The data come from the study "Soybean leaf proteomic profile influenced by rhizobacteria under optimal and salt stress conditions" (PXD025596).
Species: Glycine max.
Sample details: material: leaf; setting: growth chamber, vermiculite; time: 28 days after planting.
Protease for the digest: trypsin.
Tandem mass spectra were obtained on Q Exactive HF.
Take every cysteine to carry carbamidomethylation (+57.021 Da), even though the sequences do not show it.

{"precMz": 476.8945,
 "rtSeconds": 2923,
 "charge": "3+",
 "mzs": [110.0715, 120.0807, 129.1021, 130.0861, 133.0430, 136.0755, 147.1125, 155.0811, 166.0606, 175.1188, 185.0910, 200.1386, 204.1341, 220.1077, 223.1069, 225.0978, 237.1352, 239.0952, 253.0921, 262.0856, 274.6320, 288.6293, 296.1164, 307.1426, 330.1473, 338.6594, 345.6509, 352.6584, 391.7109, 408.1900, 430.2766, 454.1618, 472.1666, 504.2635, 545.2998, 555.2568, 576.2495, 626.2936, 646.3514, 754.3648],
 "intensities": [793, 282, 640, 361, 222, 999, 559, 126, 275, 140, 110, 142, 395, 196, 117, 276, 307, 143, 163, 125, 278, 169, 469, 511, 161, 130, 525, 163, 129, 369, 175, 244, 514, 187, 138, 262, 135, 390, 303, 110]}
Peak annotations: 147.1125: y(1) +K, 307.1426: y(2) +C, 408.1900: y(3) +T, 555.2568: y(4) +F, 626.2936: y(5) +A, 237.1352: b(2) +VH, 576.2495: b(5) +DSH, 288.6293: b(5)++, 345.6509: b(6)++ +N, 129.1021: y(1)-H2O, 130.0861: y(1)-NH3, 110.0715: imm. H, 120.0807: imm. F, 133.0430: imm. C(cam)
Rank 1: VHDSHNIAFTCK - secure
Modified residues: only the fixed ones | Formula: C61H93N19O19S | Precursor mass error: +0.1 ppm | Share of listed intensity explained: 47% | Bond coverage: 8 of 11 | Neutral mass: 1427.662 Da